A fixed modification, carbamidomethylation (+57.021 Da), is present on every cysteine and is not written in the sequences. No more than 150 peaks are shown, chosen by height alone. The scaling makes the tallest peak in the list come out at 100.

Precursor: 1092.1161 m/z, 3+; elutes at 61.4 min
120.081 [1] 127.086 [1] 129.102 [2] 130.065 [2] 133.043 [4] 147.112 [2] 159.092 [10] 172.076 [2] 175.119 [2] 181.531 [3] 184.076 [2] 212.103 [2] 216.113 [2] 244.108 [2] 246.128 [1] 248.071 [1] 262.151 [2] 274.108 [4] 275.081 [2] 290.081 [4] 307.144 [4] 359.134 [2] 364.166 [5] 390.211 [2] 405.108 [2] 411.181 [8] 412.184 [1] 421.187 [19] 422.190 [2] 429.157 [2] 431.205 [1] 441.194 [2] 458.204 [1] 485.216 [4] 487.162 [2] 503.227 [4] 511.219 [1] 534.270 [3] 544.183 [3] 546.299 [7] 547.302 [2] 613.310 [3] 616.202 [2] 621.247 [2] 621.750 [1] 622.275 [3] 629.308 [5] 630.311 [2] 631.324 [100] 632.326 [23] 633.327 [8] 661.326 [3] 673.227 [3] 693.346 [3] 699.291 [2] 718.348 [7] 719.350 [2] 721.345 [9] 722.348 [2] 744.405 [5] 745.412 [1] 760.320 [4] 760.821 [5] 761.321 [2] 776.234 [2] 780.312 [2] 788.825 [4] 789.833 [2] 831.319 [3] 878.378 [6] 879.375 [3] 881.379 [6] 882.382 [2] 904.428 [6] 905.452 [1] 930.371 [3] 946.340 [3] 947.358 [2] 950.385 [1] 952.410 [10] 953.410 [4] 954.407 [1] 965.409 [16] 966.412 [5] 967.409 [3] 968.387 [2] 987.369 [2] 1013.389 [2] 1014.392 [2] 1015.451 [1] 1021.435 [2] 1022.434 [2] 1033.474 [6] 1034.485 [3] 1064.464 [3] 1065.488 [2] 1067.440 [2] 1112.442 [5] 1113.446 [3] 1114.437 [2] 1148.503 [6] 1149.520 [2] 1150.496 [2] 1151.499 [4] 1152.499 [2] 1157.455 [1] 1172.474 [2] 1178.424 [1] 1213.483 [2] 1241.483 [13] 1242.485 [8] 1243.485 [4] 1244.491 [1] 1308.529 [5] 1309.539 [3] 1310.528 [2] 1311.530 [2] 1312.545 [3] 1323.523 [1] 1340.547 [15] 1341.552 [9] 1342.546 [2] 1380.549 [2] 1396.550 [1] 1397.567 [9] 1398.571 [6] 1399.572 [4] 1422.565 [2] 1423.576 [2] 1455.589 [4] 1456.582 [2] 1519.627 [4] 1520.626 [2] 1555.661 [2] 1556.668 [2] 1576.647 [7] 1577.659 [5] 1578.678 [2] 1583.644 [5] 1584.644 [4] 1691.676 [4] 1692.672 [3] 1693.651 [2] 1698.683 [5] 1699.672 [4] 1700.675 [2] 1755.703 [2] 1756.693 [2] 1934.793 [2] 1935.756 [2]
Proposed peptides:
- CIHPNVCACEVGWDGPNCDECIPLGGCK [0.99]
Mods: only the fixed ones
Chemical formula: C133H204N40O45S6
Backbone bonds with an ion: 24 of 27
Neutral mass: 3273.326 Da
Assignments: 631.32 [y6] | 632.33 [y6 isotope] | 421.19 [y4] | 1340.55 [b11] | 1241.48 [b10] | 159.09 [imm(W)] | 952.41 [b8] | 1397.57 [b12] | 721.35 [b6] | 1341.55 [b11 isotope] | 1242.49 [b10 isotope] | 411.18 [b3] | 633.33 [y6 2nd isotope] | 1576.65 [y14] | 1398.57 [b12 isotope] | 1148.50 [y10] | 1033.47 [y9] | 881.38 [b7] | 904.43 [y8] | 364.17 [y3] | 1112.44 [b9] | 744.41 [y7] | 1698.68 [b14] | 1583.64 [b13] | 1577.66 [y14 isotope] | 760.82 [y13^2+ isotope] | 1308.53 [y11] | 307.14 [y2] | 485.22 [PLGGC internal] | 953.41 [b8 isotope] | 1584.64 [b13 isotope] | 1399.57 [b12 2nd isotope] | 1519.63 [y13] | 1243.49 [b10 2nd isotope] | 760.32 [y13^2+] | 788.83 [y14^2+] | 1699.67 [b14 isotope] | 133.04 [a1] | 1691.68 [y15] | 290.08 [CE internal] | 534.27 [y5] | 1113.45 [b9 isotope] | 1034.49 [y9 isotope] | 622.28 [b5] | 1309.54 [y11 isotope] | 693.35 [a6] | 930.37 [y16-18^2+] | 1692.67 [y15 isotope] | 1700.68 [b14 2nd isotope] | 275.08 [NC internal] | 761.32 [y13^2+ 2nd isotope] | 212.10 [PN internal] | 1756.69 [b15 isotope] | 1342.55 [b11 2nd isotope] | 422.19 [y4 isotope] | 1213.48 [a10] | 147.11 [y1] | 244.11 [GW internal] | 487.16 [PNCD internal] | 1755.70 [b15] | 129.10 [y1-18] | 722.35 [b6 isotope] | 616.20 [PNCDE internal] | 1934.79 [y17] | 1422.57 [y12] | 621.25 [b10^2+] | 429.16 [GPNC internal] | 1556.67 [a13 isotope] | 1520.63 [y13 isotope] | 776.23 [PNCDEC internal] | 359.13 [GWD internal] | 699.29 [b12^2+] | 441.19 [b7^2+] | 1423.58 [y12 isotope] | 216.11 [GW-28 internal] | 1380.55 [b12-17] | 780.31 [y14-17^2+] | 405.11 [CDE internal] | 1555.66 [a13] | 882.38 [b7 isotope] | 1015.45 [y9-18] | 1323.52 [b11-17] | 954.41 [b8 2nd isotope] | 745.41 [y7 isotope] | 246.13 [a2] | 412.18 [b3 isotope] | 1244.49 [b10 3rd isotope] | 621.75 [b10^2+ isotope] | 458.20 [VGWD internal]

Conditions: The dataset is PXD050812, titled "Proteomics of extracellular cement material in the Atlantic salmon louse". Sample species: Lepeophtheirus salmonis. Experimental condition: material: cement (egg string material); time: adult female; extract: SDS-PAGE gel band at 100 kDa. For digestion, trypsin was used. Instrument: Orbitrap Eclipse, HCD.